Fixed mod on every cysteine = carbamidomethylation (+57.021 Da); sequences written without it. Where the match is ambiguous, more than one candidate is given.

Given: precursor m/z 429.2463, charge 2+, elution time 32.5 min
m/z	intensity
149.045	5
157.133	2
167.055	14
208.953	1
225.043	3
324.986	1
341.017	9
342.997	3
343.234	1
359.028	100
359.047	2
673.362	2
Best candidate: AIAALGADR - low, 60%; alternatively another sequence or form - low, 40%
Neutral mass: 856.478 Da
Annotated peaks: {"y7": 673.362, "a2": 157.133}

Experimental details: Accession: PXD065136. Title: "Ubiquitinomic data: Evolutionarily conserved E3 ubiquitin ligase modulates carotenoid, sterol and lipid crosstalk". Source organism: Phaffia rhodozyma. Sample conditions: strain: CBS 6938; genotype: wild type; material: cells; time: 12 h culture; extract: K-ε-GG ubiquitin remnant peptide enrichment. Protease: trypsin. Instrument: Q Exactive HF-X, HCD.